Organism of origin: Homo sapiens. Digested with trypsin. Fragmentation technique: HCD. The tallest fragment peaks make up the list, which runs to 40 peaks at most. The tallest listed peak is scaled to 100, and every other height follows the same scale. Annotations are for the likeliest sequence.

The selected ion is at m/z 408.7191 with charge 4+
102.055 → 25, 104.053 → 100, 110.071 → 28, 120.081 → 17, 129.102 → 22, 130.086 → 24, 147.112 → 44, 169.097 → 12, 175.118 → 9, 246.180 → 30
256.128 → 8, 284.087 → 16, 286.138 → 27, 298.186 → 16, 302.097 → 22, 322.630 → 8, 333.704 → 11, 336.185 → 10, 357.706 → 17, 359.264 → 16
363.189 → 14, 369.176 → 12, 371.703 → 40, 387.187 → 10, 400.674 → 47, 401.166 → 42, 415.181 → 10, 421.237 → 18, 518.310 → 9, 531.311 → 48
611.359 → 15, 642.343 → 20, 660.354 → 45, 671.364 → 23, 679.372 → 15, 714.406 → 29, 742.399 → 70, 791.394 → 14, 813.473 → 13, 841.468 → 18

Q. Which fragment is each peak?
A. 147.112 y1, 246.180 y2, 359.264 y3, 531.311 y5, 660.354 y6, 791.394 y7, 671.364 b6, 336.185 b6(2+), 742.399 b7, 371.703 b7(2+), 841.468 b8, 421.237 b8(2+), 129.102 y1-H2O, 130.086 y1-NH3, 642.343 y6-H2O, 363.189 b7-NH3(2+), 714.406 a7, 813.473 a8, 169.097 int. PA, 256.128 int. PAS, 284.087 int. EGD-H2O, 286.138 int. GDL, 302.097 int. EGD, 415.181 int. EGDL, 102.055 E immonium, 104.053 M immonium

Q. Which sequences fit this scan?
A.
1) KRPASMAVMEGDLVK [0.99]

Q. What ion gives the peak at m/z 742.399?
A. The peak at m/z 742.399 belongs to b7, i.e. the first 7 residues (KRPASMA), charge 1+.

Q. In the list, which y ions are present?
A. y1, y2, y3, y5, y6 and y7.